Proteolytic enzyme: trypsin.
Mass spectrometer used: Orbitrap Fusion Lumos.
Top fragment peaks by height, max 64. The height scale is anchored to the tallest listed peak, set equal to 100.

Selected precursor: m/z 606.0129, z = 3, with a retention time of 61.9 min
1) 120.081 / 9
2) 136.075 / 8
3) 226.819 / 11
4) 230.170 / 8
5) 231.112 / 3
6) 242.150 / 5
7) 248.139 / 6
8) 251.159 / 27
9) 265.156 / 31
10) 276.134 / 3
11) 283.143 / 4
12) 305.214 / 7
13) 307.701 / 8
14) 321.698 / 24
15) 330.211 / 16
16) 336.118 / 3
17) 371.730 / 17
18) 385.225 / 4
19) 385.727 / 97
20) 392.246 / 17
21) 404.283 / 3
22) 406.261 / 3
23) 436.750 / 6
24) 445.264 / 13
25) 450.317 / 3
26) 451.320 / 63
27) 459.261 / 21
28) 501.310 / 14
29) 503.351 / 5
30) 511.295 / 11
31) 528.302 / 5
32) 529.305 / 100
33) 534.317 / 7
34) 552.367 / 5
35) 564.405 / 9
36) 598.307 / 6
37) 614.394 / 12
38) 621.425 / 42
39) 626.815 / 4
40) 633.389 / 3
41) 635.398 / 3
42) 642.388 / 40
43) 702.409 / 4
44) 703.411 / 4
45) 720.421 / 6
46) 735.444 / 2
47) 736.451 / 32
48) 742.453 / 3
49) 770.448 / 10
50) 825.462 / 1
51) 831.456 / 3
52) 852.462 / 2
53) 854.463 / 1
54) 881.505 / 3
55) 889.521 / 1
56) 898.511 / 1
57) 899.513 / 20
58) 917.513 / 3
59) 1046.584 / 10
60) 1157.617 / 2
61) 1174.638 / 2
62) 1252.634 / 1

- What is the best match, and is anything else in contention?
  - (+304.21)-SHIQFYDGIK(+304.21) | 99%

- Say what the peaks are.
  529.305 -> b2+, 385.727 -> b4++, 451.320 -> y1+, 621.425 -> y3+, 642.388 -> b3+, 736.451 -> y4+, 265.156 -> b2++, 321.698 -> b3++, 459.261 -> b5++, 899.513 -> y5+, 392.246 -> b1+, 501.310 -> a2+, 614.394 -> a3+, 511.295 -> b2-H2O+, 1046.584 -> y6+, 770.448 -> b4+, 564.405 -> y2+, 120.081 -> Imm-F, 136.075 -> Imm-Y, 305.214 -> whole tag, 598.307 -> b7++, 248.139 -> internal-QF-CO, 242.150 -> internal-IQ, 626.815 -> b8++, 336.118 -> internal-YDG, 276.134 -> internal-QF, 742.453 -> a4+, 881.505 -> y5-H2O+, 917.513 -> b5+, 1174.638 -> y7+, 1157.617 -> y7-NH3+, 1252.634 -> b8+, 889.521 -> a5+

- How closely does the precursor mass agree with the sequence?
  The calculated value is m/z 606.0131, and the resulting error is -0.4 ppm.

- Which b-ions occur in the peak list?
  b1, b2, b3, b4, b5, b7 and b8.

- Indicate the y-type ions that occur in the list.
  y1, y2, y3, y4, y5, y6 and y7.